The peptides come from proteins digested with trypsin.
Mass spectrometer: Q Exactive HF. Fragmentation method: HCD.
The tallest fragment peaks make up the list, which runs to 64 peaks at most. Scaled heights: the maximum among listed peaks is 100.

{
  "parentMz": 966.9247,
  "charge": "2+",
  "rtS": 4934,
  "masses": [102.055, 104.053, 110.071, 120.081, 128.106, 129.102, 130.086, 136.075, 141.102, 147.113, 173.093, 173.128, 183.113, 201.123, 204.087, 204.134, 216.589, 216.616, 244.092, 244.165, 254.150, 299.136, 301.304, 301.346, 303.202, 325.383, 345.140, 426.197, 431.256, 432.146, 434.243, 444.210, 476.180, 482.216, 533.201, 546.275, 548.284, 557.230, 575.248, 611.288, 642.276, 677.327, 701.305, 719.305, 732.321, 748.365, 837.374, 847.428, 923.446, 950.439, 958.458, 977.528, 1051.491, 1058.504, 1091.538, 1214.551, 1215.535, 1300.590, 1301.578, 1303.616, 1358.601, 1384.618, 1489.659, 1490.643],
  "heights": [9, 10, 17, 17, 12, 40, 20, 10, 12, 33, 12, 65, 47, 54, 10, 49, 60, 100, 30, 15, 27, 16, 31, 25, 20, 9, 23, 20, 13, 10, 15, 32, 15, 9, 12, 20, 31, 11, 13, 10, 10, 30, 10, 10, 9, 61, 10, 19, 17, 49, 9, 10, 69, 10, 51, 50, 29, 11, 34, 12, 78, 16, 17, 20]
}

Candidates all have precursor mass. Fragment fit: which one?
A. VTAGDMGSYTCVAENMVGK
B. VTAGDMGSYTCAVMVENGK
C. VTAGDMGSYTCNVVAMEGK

A. Matching b and y ions: 18 for A, 14 for B and 13 for C.

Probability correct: 99%
What each peak is: 102.055 immonium E | 104.053 immonium M | 129.102 y1-H2O | 130.086 y1-NH3 | 136.075 immonium Y | 147.113 y1 | 173.093 int TA | 173.128 a2 | 183.113 b2-H2O | 201.123 b2 | 204.134 y2 | 244.092 int EN | 244.165 a3 | 254.150 b3-H2O | 303.202 y3 | 345.140 int TAGD | 426.197 b5-H2O | 434.243 y4 | 444.210 b5 | 548.284 y5 | 575.248 b6 | 677.327 y6 | 719.305 b8 | 748.365 y7 | 847.428 y8 | 950.439 y9 | 1051.491 y10 | 1214.551 y11 | 1301.578 y12 | 1358.601 y13 | 1489.659 y14